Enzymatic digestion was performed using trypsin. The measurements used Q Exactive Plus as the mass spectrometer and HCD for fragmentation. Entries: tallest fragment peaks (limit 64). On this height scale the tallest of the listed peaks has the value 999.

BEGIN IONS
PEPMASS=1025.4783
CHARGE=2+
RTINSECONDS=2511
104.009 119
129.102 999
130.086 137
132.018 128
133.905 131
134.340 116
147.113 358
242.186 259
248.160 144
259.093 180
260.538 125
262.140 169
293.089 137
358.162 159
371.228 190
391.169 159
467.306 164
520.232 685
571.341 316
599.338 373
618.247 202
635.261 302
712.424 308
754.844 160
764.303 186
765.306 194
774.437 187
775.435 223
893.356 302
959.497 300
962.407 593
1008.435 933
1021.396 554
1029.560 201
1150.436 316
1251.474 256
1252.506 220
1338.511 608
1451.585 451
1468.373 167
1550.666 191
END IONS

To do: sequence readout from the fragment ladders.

Neutral precursor mass: 2048.942 Da, from m/z 1025.4783 at charge 2+.

For the y series, read from the C-terminus and start from water plus a proton (19.018):
y1 147.113: +128.095 = K
y2 262.140: +115.027 = D
y 520.232: +258.092 = possibly E + E
y 635.261: +115.029 = possibly D
y 764.303: +129.042 = E
y 893.356: +129.053 = E
y 1021.396: +128.040 = possibly Q, or A + G (order not shown)
y 1150.436: +129.040 = E
y 1251.474: +101.038 = T
y 1338.511: +87.037 = S
y 1451.585: +113.074 = L/I
y 1550.666: +99.081 = V
Intact peptide (MH+) less the final y ion: 499.28 = a stretch that the mass alone does not identify

b series, N-terminal end first, starting from the mass of a proton (1.007):
b2 242.186: +241.179 = possibly K + L/I (order not shown)
b3 371.228: +129.042 = E
b5 599.338: +228.110 = possibly D + L/I, or E + V, or M + P (order not shown)
b6 712.424: +113.086 = L/I
b 1029.560: +317.136 = possibly M + W (order not shown)

Across the two ladders, b 371.228 to the complement of y 1550.666: 129.06 = E

Combined: [241.179]EEVLSTE[128.040]EE[115.029][258.092]DK. These steps give only the mass of each gap. L is written for L/I.

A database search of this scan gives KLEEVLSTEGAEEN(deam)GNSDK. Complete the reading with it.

The gap of 241.179 is KL, calculated 241.179.
The gap of 128.040 is GA, calculated 128.059.
The gap of 115.029 is N(deam), calculated 115.027.
The gap of 258.092 is GNS, calculated 258.096.
Whole peptide: calculated 2048.939 Da, measured 2048.942.

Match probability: 99%
Identified fragments: y_1-H2O at 129.102, y_5 at 520.232, y_13 at 1338.511, y_10 at 1021.396, y_14 at 1451.585, b_5 at 599.338, y_1 at 147.113, a_5 at 571.341, y_11 at 1150.436, b_6 at 712.424, y_8 at 893.356, y_6 at 635.261, b_2 at 242.186, y_12 at 1251.474, y_6-NH3 at 618.247, b_9 at 1029.560, y_15 at 1550.666, b_3 at 371.228, y_7 at 764.303, int. EE at 259.093, y_2 at 262.140, int. EEV at 358.162, y_1-NH3 at 130.086